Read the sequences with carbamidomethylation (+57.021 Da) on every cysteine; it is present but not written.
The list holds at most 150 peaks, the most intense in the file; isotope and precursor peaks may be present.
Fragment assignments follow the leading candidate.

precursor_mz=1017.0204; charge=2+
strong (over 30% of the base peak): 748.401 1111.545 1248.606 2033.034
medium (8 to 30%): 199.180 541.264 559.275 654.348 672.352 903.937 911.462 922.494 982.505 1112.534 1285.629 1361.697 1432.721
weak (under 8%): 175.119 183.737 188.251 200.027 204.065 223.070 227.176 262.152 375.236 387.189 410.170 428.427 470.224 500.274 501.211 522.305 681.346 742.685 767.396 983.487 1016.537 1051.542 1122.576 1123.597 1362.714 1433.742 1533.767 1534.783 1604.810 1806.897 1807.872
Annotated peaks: 175.12 -> y1; 262.15 -> y2; 375.24 -> y3; 522.31 -> y4; 748.40 -> y6; 911.46 -> y7; 982.51 -> y8; 1111.55 -> y9; 1248.61 -> y10; 1361.70 -> y11; 681.35 -> y11^2; 1432.72 -> y12; 1533.77 -> y13; 767.40 -> y13^2; 1604.81 -> y14; 1806.90 -> y16; 903.94 -> y16^2; 227.18 -> b2; 500.27 -> b5; 672.35 -> b7; 922.49 -> b9; 1051.54 -> b10; 1122.58 -> b11; 1285.63 -> b12; 654.35 -> b7-H2O; 199.18 -> a2; 2033.03 -> p; 387.19 -> internal ISDA; 501.21 -> internal HEAY
Match: IISDATAIHEAYPEFLSR
Reliability: 99%
Precursor mass error: -0.2 ppm; Share of listed intensity explained: 87%; Cleavages seen: 14 of 17; Neutral mass: 2032.026 Da; Order taken from the database: S3-D4, P13-E14

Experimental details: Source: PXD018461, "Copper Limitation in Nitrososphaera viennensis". Source organism: Nitrososphaera viennensis EN76. Recorded for this sample: strain: EN76; material: cells; treatment: copper limitation (TETA chelator); time: 13 days; extract: TRIzol protein extract. The protein sample was treated with trypsin for digestion. Acquisition was done on Q Exactive Plus. Peaks come from MaxQuant's processed lists, in which most multiply charged fragments are given as 1+.